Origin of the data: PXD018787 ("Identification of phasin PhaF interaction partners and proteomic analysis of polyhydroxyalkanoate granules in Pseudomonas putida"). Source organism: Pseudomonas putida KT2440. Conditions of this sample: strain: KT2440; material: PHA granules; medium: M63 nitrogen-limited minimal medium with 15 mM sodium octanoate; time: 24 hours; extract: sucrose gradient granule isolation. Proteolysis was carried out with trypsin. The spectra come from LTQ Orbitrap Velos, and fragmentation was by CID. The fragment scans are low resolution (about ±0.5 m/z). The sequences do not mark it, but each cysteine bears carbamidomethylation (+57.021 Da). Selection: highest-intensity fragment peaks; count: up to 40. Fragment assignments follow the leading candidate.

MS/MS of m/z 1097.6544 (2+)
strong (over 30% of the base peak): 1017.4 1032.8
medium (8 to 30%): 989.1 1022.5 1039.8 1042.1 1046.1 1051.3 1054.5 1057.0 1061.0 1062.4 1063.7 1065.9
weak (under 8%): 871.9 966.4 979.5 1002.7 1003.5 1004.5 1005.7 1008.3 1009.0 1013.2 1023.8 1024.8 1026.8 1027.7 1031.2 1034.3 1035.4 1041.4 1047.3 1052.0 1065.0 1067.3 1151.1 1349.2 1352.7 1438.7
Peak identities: -
Match: no peptide assigned
Measured neutral mass: 2193.294 Da